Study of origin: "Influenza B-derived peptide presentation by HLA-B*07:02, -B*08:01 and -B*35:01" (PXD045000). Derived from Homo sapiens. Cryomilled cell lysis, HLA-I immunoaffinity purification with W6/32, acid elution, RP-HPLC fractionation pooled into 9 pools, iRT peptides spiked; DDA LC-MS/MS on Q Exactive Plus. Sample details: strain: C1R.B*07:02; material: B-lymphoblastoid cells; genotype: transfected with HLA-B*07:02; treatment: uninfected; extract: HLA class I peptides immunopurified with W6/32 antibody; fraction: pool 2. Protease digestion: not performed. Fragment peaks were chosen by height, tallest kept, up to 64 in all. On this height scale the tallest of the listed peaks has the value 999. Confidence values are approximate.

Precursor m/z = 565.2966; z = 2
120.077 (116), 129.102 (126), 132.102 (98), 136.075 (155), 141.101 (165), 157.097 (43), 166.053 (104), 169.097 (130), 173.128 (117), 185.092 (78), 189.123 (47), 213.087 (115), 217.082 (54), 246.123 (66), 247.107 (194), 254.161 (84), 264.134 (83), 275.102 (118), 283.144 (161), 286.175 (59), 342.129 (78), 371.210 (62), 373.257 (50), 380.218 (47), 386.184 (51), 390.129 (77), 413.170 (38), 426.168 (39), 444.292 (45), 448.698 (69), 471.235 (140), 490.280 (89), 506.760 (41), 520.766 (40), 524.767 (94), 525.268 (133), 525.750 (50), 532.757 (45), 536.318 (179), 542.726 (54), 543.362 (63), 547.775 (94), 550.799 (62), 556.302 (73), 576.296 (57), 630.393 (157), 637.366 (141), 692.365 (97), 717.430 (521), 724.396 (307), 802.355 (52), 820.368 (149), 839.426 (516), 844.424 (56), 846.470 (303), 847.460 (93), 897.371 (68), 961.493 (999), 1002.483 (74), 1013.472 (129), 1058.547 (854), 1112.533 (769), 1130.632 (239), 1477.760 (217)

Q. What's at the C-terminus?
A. Valine (V).

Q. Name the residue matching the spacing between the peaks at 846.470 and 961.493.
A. Spacing 115.023 -> aspartate (D), residue mass 115.027.

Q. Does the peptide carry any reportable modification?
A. No modifications to list.

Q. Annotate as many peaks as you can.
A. 189.123 = y2 | 444.292 = y4 | 543.362 = y5 | 630.393 = y6 | 717.430 = y7 | 846.470 = y8 | 961.493 = y9 | 1058.547 = y10 | 169.097 = b2 | 413.170 = b4 | 471.235 = b9^2 | 506.760 = b10^2 | 520.766 = y10-H2O^2 | 141.101 = a2 | 342.129 = int PDE

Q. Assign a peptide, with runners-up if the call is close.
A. APDESSVRVAV (confidence 99%)